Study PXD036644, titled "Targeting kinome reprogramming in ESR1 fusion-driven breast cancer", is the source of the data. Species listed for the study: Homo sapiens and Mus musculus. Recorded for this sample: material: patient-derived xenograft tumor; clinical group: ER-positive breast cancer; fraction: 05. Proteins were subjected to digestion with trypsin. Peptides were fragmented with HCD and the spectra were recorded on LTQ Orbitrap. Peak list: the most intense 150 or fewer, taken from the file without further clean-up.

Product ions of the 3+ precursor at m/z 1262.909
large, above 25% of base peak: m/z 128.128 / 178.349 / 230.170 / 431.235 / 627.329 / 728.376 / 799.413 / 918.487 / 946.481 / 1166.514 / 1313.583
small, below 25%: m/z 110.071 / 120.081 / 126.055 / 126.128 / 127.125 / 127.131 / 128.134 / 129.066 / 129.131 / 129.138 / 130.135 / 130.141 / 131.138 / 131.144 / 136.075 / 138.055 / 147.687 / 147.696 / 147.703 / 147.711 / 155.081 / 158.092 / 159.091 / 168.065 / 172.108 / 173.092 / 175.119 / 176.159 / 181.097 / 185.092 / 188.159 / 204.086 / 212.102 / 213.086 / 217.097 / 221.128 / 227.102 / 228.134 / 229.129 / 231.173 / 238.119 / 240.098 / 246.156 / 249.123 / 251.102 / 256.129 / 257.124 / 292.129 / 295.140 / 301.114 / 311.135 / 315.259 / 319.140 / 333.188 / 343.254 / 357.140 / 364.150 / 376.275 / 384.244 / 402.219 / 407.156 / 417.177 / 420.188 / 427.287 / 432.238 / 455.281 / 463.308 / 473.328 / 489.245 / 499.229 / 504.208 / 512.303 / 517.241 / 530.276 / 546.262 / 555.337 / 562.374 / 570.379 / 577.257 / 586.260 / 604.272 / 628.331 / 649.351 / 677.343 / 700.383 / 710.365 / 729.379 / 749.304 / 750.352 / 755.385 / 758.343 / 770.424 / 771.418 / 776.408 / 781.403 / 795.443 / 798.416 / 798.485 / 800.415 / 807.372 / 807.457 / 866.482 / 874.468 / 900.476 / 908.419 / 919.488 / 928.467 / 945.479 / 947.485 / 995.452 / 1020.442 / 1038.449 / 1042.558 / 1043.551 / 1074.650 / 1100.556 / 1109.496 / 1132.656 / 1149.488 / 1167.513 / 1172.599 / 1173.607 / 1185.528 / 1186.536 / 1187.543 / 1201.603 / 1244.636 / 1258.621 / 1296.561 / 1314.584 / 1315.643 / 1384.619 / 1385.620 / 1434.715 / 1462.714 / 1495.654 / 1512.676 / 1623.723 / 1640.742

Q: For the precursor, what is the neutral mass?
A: 3785.705 Da, i.e. (m/z − 1.00728) × 3.

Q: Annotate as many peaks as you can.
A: 175.119: y1 +R, 246.156: y2 +A, 431.235: y4 +GQ, 546.262: y5 +D, 750.352: y7 +GF, 807.372: y8 +G, 908.419: y9 +T, 995.452: y10 +S, 1109.496: y11 +N, 1166.514: y12 +G, 1313.583: y13 +F, 1384.619: y14 +A, 1512.676: y15 +Q, 1640.742: y16 +Q, 384.244: b2 +[TMT6plex]-PG, 455.281: b3 +A, 512.303: b4 +G, 627.329: b5 +D, 728.376: b6 +T, 799.413: b7 +A, 946.481: b8 +F, 1100.556: b10 +PG, 1201.603: b11 +T, 1258.621: b12 +G, 1315.643: b13 +G, 1462.714: b14 +F, 158.092: y1-NH3, 229.129: y2-NH3, 1149.488: y12-NH3, 1296.561: y13-NH3, 1495.654: y15-NH3, 1623.723: y16-NH3, 710.365: b6-H2O, 781.403: b7-H2O, 928.467: b8-H2O, 427.287: a3, 700.383: a6, 771.418: a7, 918.487: a8, 1173.607: a11, 1434.715: a14, 129.066: int. GA, 155.081: int. PG, 173.092: int. TA, 221.128: int. TF-CO, 238.119: int. PGT-H2O, 249.123: int. TF, 256.129: int. PGT, 257.124: int. QQ, 292.129: int. YQ, 301.114: int. DGQ, 319.140: int. FGN, 364.150: int. TFD, 407.156: int. DYQ, 420.188: int. YQQ, 517.241: int. PGTGGF, 120.081: imm F, 136.075: imm Y, 230.170: intact tag, 126.128: reporter ion, 127.125: reporter ion, 127.131: reporter ion, 128.128: reporter ion, 128.134: reporter ion, 129.131: reporter ion, 129.138: reporter ion, 130.135: reporter ion, 130.141: reporter ion, 131.138: reporter ion, 131.144: reporter ion, 231.173: intact tag 13C, 432.238: y4 13C, 628.331: b5 13C, 729.379: b6 13C, 800.415: b7 13C, 919.488: a8 13C, 947.485: b8 13C, 1167.513: y12 13C, 1314.584: y13 13C, 1385.620: y14 13C

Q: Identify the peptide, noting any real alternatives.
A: [TMT6plex]-PGAGDTAFPGTGGFSATFDYQQAFGNSTGGFDGQAR (98%)

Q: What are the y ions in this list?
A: y1, y2, y4, y5, y7, y8, y9, y10, y11, y12, y13, y14, y15 and y16.

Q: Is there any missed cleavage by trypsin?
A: None present.

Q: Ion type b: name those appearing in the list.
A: b2, b3, b4, b5, b6, b7, b8, b10, b11, b12, b13 and b14.